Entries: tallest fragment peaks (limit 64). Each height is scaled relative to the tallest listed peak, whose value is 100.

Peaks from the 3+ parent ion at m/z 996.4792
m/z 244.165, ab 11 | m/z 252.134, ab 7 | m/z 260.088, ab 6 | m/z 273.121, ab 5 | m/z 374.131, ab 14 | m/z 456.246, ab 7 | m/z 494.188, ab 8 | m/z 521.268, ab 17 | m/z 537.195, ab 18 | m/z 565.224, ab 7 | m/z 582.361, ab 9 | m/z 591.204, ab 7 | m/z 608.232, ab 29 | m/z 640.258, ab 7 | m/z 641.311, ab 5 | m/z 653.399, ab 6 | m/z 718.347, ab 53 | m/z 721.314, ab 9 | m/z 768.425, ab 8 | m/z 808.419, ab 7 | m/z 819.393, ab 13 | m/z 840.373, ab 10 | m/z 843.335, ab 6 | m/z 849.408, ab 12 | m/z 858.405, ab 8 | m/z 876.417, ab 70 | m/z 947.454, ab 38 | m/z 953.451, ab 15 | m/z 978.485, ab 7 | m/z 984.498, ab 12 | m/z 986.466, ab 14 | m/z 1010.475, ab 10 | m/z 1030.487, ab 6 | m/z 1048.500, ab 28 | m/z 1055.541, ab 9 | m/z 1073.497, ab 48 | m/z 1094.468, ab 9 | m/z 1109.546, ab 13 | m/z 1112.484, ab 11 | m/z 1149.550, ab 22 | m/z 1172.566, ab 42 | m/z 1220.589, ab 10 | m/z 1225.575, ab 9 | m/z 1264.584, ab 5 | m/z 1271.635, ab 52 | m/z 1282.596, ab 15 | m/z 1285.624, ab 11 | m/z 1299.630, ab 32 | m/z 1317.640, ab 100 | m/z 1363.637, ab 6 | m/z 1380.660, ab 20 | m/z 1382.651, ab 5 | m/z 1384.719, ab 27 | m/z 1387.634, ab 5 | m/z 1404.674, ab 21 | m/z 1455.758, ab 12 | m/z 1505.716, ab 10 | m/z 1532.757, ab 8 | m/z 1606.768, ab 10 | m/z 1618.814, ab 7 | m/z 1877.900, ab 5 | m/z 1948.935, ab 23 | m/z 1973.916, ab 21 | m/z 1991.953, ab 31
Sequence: SANPPDNSESIIGVTTSPATTAGTPNTSGSR
Confidence: almost certain, 99%
Modifications: none; Chemical formula: C121H199N37O51; Explained intensity: 46%; Bond coverage: 15 of 30; Protein: CREG-like beta-barrel domain-containing protein (LOC112295595, A0A7I4F947); Location: 108-138; Measured neutral mass: 2986.416 Da; Residues the ladder does not order: S1-N3, P4-I11, P25-R31
Peak annotations: 273.121 b3+ | 565.224 b6-NH3+ | 640.258 int PPDNSE | 718.347 y7+ | 819.393 y8+ | 858.405 y9-H2O+ | 876.417 y9+ | 947.454 y10+ | 1030.487 y11-H2O+ | 1048.500 y11+ | 1094.468 b11-H2O+ | 1112.484 b11+ | 1149.550 y12+ | 1220.589 y13+ | 1225.575 b12+ | 1264.584 b13-H2O+ | 1282.596 b13+ | 1299.630 y14-H2O+ | 1317.640 y14+ | 1363.637 b14-H2O+ | 1387.634 y15-NH3+ | 1404.674 y15+ | 1505.716 y16+ | 1606.768 y17+

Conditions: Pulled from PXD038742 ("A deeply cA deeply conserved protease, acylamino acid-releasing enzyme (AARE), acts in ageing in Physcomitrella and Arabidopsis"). The sample: organism: Physcomitrella patens. Enzymatic digestion was performed using trypsin. Spectrometer: Q Exactive.